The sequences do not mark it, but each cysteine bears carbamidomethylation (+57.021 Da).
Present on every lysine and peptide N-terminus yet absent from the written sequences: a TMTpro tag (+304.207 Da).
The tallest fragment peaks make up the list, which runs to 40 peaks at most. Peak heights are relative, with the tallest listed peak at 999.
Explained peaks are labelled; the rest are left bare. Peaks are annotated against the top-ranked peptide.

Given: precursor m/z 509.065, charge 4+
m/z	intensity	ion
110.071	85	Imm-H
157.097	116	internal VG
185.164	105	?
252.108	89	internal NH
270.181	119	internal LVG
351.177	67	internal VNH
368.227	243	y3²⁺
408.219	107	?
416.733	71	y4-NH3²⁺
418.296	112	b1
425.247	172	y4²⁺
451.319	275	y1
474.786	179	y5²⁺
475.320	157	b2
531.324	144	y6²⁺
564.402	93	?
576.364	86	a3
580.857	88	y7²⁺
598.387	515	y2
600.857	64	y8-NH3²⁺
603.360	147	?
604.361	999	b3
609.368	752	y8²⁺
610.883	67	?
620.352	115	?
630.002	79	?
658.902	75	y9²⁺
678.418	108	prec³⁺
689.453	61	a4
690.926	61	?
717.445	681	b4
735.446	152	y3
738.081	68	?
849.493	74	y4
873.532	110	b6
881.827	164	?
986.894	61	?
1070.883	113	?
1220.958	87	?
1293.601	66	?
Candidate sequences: {"IGELVGVLVNHFK": "99%"}
Molecular formula: C83[13C]14H159N19[15N]4O23
Theoretical neutral mass: 2032.2330 Da
Intensity explained: 81%
Backbone bonds with an ion: 12 of 12
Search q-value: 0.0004
Observed mass: 2032.231 Da

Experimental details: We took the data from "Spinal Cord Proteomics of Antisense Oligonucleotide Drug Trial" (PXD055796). The specimen is from Homo sapiens. Recorded for this sample: run type: fraction series; material: spinal cord tissue; extract: high-pH reversed-phase peptide fraction; fraction: 58. Enzyme used for proteolysis: trypsin. MS instrument: Orbitrap Astral | fragmentation: HCD.